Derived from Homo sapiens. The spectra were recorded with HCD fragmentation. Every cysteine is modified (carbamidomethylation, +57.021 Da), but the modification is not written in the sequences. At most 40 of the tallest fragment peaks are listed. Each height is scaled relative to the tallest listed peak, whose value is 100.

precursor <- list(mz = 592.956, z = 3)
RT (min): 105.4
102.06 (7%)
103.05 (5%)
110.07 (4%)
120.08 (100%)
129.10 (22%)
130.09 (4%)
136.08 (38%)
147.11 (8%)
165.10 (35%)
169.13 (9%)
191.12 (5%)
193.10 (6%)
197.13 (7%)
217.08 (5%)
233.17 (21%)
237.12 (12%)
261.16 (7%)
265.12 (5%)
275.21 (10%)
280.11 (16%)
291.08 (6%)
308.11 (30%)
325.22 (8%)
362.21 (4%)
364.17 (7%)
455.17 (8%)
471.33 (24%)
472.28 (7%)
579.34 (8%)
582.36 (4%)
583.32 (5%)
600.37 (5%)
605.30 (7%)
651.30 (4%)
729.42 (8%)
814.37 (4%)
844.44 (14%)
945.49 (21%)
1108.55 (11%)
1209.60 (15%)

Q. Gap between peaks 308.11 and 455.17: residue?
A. The difference is 147.06, which corresponds to phenylalanine (F), residue mass 147.07.

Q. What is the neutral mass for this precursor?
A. 1775.846 Da. Working: subtract the proton mass 1.00728 from the m/z, then multiply by 3.

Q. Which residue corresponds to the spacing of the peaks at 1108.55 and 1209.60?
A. Between the peaks lies a gap of 101.05, matching threonine (T), for which the residue mass is 101.05.

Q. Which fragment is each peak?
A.
- y1 +K, 147.11
- y2 +K, 275.21
- y4 +PV, 471.33
- y5 +E, 600.37
- y6 +E, 729.42
- y7 +D, 844.44
- y8 +T, 945.49
- y9 +Y, 1108.55
- y10 +T, 1209.60
- y10^2, 605.30
- b2 +FC, 308.11
- b3 +F, 455.17
- y1-H2O, 129.10
- y1-NH3, 130.09
- y5-H2O, 582.36
- b5-H2O, 651.30
- a2, 280.11
- int(PV-CO), 169.13
- int(PV), 197.13
- int(TD), 217.08
- int(FI-CO), 233.17
- int(TY-CO), 237.12
- int(FI), 261.16
- int(TY), 265.12
- int(PVK), 325.22
- int(FIT), 362.21
- E immonium, 102.06
- F immonium, 120.08
- Y immonium, 136.08

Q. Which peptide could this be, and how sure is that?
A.
1. FCFITYTDEEPVKK: 99%

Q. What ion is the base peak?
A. Ion F immonium is the peak at m/z 120.08: the immonium ion of phenylalanine.

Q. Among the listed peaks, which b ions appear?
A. b2 and b3.